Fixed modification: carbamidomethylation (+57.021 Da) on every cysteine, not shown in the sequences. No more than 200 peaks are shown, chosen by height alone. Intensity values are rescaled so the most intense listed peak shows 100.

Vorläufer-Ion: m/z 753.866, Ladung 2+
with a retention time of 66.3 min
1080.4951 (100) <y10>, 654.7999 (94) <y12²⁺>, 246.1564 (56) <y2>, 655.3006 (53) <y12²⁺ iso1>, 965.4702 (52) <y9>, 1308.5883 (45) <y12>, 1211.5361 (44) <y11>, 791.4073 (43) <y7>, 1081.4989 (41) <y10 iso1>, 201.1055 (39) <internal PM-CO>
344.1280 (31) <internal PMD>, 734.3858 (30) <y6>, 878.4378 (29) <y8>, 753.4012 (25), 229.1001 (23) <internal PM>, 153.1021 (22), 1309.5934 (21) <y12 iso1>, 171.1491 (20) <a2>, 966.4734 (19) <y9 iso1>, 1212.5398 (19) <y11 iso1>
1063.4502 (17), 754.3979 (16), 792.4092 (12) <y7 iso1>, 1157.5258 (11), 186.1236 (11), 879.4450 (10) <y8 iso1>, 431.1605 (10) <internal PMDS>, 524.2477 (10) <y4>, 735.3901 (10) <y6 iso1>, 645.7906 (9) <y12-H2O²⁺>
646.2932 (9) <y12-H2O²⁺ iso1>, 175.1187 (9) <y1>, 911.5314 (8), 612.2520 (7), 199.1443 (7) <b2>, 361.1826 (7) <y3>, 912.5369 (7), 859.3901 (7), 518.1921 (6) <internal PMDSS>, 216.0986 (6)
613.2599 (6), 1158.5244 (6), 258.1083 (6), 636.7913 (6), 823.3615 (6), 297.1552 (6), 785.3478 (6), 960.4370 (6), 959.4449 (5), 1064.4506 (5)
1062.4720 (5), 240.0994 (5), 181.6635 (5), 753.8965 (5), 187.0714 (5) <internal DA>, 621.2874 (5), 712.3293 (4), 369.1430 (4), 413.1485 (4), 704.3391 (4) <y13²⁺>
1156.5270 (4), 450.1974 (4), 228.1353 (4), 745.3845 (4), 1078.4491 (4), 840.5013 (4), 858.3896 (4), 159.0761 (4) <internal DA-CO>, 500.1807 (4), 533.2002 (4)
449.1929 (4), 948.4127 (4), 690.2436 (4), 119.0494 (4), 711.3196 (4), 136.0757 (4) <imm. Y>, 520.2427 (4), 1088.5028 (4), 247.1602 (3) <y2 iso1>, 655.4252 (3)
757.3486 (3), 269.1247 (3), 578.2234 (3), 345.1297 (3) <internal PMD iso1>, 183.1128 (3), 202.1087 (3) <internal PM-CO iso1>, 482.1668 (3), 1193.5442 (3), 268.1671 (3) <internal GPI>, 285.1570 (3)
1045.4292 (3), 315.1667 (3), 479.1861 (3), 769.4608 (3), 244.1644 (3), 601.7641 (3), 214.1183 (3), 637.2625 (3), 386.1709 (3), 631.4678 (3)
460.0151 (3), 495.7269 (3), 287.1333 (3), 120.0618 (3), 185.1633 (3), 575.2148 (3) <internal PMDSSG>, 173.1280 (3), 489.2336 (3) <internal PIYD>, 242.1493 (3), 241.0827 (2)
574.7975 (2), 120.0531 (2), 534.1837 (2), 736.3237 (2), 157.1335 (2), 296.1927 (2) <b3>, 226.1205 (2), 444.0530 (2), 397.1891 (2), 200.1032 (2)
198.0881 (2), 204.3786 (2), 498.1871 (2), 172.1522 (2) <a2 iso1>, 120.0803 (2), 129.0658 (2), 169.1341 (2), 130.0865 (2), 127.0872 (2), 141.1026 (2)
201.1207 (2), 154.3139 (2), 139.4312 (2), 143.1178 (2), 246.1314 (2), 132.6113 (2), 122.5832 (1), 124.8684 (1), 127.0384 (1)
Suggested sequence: VVPMDSSGPIYDAR
Estimated confidence: confident, 99%
Also possible: none
PTMs: none
Chemical formula: C65H103N17O22S
Calculated monoisotopic mass: 1505.7184 Da
From protein: Probable endopeptidase Rv2190c (Rv2190c, P9WHU3)
Position in protein: 370-383
Stretches of unproven order: P9-I10

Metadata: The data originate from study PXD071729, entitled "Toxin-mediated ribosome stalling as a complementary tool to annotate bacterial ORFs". Sample from Mycobacterium tuberculosis H37Rv. Protease: trypsin. The instrument was Orbitrap Eclipse.